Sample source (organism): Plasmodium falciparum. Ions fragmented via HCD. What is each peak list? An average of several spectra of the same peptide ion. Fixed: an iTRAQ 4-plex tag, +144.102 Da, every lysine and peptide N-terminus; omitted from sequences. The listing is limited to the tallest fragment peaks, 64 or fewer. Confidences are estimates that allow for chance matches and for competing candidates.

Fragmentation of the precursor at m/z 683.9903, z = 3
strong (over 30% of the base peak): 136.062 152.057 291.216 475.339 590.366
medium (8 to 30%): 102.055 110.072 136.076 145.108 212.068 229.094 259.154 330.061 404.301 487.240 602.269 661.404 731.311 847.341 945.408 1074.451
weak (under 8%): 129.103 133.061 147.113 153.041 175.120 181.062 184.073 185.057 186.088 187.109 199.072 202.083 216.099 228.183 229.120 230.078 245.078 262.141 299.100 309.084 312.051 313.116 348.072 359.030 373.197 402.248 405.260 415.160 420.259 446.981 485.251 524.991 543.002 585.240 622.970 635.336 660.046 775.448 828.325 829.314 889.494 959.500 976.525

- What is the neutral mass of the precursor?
  Mass (neutral) 2048.949 Da, computed as (m/z − 1.00728) × 3.

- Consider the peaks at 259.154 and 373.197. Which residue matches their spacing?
  Taking the difference yields 114.043, in agreement with asparagine (N), residue mass 114.043.

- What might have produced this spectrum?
  NNNDEDVESNNADALK (prob. 99%)

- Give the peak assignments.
  102.06	imm. E
145.11	cleaved tag
184.07	internal SN-H2O
186.09	internal NA
202.08	internal SN
229.09	internal NN
229.12	internal VE
230.08	internal ND
245.08	internal DE
259.15	b1
291.22	y1
373.20	b2
404.30	y2
415.16	internal NNAD
475.34	y3
487.24	b3
585.24	b4-NH3
590.37	y4
602.27	b4
661.40	y5
731.31	b5
775.45	y6
828.33	b6-H2O
829.31	b6-NH3
889.49	y7
945.41	b7
959.50	y8-NH3
976.53	y8
1074.45	b8

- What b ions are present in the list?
  b1, b2, b3, b4, b5, b7 and b8.

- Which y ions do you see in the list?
  y1, y2, y3, y4, y5, y6, y7 and y8.